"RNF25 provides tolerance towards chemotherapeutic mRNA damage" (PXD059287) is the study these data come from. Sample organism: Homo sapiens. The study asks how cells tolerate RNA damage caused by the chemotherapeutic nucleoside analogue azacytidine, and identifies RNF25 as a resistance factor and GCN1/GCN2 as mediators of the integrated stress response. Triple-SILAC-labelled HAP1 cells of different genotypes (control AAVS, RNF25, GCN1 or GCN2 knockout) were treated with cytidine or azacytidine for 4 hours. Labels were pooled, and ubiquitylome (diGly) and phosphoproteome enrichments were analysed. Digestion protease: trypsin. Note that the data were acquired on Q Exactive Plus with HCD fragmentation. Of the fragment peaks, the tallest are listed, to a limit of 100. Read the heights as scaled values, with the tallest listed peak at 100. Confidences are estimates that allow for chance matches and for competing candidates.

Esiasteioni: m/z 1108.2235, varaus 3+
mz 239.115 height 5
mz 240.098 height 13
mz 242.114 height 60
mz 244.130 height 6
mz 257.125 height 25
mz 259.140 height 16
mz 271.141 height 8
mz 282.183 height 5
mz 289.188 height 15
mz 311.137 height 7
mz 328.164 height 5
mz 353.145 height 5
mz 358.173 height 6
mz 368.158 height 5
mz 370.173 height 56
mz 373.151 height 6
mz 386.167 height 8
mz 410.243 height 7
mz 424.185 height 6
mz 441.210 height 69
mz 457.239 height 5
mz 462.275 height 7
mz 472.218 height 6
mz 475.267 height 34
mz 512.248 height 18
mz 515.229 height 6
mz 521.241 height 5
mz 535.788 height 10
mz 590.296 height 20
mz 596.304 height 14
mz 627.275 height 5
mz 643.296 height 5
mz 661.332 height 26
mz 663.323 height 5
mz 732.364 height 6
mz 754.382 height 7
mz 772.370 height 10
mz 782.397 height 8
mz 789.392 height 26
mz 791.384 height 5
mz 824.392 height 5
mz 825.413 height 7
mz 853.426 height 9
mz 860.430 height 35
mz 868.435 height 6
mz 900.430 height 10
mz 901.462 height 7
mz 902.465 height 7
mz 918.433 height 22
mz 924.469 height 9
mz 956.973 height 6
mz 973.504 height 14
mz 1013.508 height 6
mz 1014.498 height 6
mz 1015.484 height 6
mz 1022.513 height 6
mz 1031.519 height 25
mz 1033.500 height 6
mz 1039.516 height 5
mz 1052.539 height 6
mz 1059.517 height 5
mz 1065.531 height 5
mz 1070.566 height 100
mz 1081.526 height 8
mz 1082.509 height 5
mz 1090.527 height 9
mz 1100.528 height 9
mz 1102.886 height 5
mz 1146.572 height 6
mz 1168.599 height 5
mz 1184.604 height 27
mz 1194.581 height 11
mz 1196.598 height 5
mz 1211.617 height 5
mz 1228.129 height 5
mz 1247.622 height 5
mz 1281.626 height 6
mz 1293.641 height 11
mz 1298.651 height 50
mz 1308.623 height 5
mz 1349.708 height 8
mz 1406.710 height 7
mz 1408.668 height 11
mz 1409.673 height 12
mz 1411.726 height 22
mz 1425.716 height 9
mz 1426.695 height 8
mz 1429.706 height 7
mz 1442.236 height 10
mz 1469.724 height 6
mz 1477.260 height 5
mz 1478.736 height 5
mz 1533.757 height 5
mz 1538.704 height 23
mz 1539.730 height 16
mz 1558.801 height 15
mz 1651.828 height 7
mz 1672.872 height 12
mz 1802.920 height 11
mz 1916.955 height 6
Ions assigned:
y3 +AAK	289.19
y4 +W	475.27
y5 +D	590.30
y6 +A	661.33
y7 +Q	789.39
y8 +A	860.43
y9 +L	973.50
y10 +P	1070.57
y10++	535.79
y11 +N	1184.60
y12 +N	1298.65
y13 +I	1411.73
y14 +F	1558.80
y19++	1146.57
y25++	1477.26
b2 +[+42.0106]-AQ	242.11
b3 +Q	370.17
b4 +A	441.21
b5 +A	512.25
b6 +D	627.28
b8 +KY	918.43
b9 +L	1031.52
b10 +Y	1194.58
b11 +V	1293.64
b12 +D	1408.67
y7-NH3	772.37
y12-NH3	1281.63
b3-NH3	353.15
b4-NH3	424.19
b8-H2O	900.43
b9-H2O	1013.51
b9-NH3	1014.50
int(DK)	244.13
int(QQ)	257.13
int(QAA)	271.14
int(PLA)	282.18
int(QQA)	328.16
int(DK[+114.0429])	358.17
int(ADW)	373.15
int(QAAD)	386.17
int(PLAQ)	410.24
int(VDK[+114.0429])	457.24
int(DK[+114.0429]N)	472.22
int(PLAQAD)	596.30
b12 M+1	1409.67
Proposed sequence: [+42.0106]-AQQAADKYLYVDK[+114.0429]NFINNPLAQADWAAK (prob. 0.99)
Mods: acetylation on the N-terminus and a diglycine remnant of ubiquitin on K13
Molecular formula: C150H224N40O46
Bonds covered: 22 of 27
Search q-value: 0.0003
Precursor neutral mass: 3321.649 Da
Stretches of unproven order: A1-Q2, K7-Y8, K13-N14, A26-K28